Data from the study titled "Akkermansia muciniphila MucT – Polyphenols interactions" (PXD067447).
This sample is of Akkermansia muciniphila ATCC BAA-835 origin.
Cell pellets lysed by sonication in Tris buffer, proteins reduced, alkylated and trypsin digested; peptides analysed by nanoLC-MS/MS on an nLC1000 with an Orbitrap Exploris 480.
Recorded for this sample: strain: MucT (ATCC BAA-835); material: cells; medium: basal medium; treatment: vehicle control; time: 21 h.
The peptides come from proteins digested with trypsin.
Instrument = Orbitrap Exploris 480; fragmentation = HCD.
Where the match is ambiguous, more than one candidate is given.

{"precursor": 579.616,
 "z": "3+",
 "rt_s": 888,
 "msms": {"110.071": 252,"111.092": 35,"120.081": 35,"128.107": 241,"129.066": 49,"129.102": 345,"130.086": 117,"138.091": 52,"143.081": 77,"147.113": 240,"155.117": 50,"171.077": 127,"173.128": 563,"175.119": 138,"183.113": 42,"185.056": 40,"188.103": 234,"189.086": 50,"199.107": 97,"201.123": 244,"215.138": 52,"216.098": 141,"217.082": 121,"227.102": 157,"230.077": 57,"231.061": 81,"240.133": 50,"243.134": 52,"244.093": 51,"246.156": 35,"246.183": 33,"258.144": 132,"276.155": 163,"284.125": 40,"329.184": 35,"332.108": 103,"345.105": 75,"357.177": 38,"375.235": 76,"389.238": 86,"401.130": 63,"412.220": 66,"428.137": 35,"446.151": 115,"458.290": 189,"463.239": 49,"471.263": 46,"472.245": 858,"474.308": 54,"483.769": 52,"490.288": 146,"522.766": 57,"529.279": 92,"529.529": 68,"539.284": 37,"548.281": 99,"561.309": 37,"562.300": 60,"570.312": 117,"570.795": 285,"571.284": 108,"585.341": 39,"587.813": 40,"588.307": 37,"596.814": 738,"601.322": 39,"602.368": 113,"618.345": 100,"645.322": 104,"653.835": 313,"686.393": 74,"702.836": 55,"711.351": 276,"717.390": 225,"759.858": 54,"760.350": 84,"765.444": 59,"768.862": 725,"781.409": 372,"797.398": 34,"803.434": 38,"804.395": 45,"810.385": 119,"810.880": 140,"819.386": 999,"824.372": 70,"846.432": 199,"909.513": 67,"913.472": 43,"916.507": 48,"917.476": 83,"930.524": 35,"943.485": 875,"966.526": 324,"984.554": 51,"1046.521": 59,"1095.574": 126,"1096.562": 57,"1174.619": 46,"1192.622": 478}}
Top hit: VTDDNPEGKYQTLEK - 99%
Elemental formula: C74H117N19O29; Bonds covered: 13 of 14; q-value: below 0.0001; Protein: Chaperone protein ClpB (clpB, B2UQD4); Residues: 148-162; Residues whose order the peaks leave open: G8-K9
Explained peaks:
* 129.102 = y1-H2O
* 130.086 = y1-NH3
* 147.113 = y1
* 173.128 = a2
* 183.113 = b2-H2O
* 189.086 = internal TD-CO
* 199.107 = internal PE-CO
* 201.123 = b2
* 215.138 = internal TL
* 217.082 = internal TD
* 227.102 = internal PE
* 230.077 = internal DN
* 231.061 = internal DD
* 243.134 = internal LE
* 258.144 = y2-H2O
* 276.155 = y2
* 284.125 = internal PEG
* 332.108 = internal TDD
* 345.105 = internal DDN
* 389.238 = y3
* 412.220 = internal PEGK
* 446.151 = internal TDDN
* 483.769 = y8^2
* 490.288 = y4
* 539.284 = y9-H2O^2
* 548.281 = y9^2
* 587.813 = y10-H2O^2
* 596.814 = y10^2
* 601.322 = y5-NH3
* 618.345 = y5
* 645.322 = y11-NH3^2
* 653.835 = y11^2
* 702.836 = y12-NH3^2
* 711.351 = y12^2
* 759.858 = y13-H2O^2
* 760.350 = y13-NH3^2
* 768.862 = y13^2
* 781.409 = y6
* 810.385 = y14-H2O^2
* 810.880 = y14-NH3^2
* 819.386 = y14^2
* 966.526 = y8
* 1095.574 = y9
* 1174.619 = y10-H2O
* 1192.622 = y10
Probable co-eluting peptide: NTPEDQVSIR (2+), giving y1 175.119, b2 216.098, y3 375.235, y6 717.390, y7 846.432, y8 943.485